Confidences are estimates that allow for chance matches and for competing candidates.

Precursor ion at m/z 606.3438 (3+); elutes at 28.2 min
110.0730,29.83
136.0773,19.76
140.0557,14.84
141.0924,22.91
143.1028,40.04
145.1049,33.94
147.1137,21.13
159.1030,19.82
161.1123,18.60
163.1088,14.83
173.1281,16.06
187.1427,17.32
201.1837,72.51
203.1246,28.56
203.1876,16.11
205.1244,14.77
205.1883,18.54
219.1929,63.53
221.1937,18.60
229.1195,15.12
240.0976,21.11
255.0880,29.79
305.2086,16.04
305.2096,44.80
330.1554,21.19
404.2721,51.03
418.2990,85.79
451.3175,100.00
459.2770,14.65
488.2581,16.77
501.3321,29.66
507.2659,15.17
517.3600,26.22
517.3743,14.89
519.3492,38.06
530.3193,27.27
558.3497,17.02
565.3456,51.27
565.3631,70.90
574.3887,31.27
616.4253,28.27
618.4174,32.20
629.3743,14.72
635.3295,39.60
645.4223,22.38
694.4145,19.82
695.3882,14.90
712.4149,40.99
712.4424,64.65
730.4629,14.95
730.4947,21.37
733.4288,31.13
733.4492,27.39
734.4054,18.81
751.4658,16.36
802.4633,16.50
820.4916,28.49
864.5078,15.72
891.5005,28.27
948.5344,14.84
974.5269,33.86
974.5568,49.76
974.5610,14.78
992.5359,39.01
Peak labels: y_1 +K(+304.21) 451.3175, y_2 +N 565.3631, y_3 +F 712.4424, b_1 +(+304.21)-I 418.2990, b_2 +T 519.3492, b_3 +V 618.4174, b_4 +D 733.4492, b_5 +S 820.4916, b_6 +A 891.5005, b_2-H2O 501.3321, b_5-H2O 802.4633, b_7-H2O 974.5568
Shortlist: {"(+304.21)-ITVDSATLFNK(+304.21)": "firm"}
Error: -25.3 ppm
Share of listed intensity explained: 30%
Bond coverage: 9 of 10
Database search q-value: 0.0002
Measured neutral mass: 1816.010 Da
Residues the ladder does not order: T7-L8

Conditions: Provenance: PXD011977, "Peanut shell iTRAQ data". The sample comes from Arachis hypogaea. Sample details: run type: fraction series; material: shell; extract: high-pH reversed-phase peptide fraction; itraq channels: mixed treatment conditions. Peptides were generated by digestion with trypsin. Analysis was carried out on TripleTOF 5600.